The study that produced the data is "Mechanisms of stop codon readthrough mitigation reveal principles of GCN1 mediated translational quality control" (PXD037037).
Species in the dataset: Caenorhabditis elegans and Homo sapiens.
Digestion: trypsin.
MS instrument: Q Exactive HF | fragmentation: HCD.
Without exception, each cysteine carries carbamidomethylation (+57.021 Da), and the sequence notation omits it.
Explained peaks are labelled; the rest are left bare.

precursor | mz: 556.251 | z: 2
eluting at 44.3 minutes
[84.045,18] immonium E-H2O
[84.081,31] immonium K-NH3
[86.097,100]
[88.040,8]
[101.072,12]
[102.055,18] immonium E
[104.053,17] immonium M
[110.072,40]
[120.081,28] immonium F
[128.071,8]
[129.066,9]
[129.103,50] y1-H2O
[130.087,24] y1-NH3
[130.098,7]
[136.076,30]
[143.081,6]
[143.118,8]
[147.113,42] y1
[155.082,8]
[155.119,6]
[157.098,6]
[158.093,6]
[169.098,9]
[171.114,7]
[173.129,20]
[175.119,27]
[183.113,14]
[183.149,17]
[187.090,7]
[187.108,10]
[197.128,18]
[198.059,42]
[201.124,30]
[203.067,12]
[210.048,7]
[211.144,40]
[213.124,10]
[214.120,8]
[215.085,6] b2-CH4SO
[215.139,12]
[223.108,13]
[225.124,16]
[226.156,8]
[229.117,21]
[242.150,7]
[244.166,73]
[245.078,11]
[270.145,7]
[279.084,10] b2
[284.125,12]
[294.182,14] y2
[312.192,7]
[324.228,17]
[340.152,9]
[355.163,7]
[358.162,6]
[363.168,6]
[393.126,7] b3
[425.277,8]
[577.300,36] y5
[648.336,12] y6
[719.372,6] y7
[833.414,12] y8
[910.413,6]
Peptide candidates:
1) M[Oxidation]MNAAPGEFK (0.65)
2) MM[Oxidation]NAAPGEFK (0.30)
The peaks do not settle the modification site.
From protein: Mitochondrial dicarboxylate carrier (slc-25a10, G5EE96)
Organism: Caenorhabditis elegans
Measured neutral mass: 1110.487 Da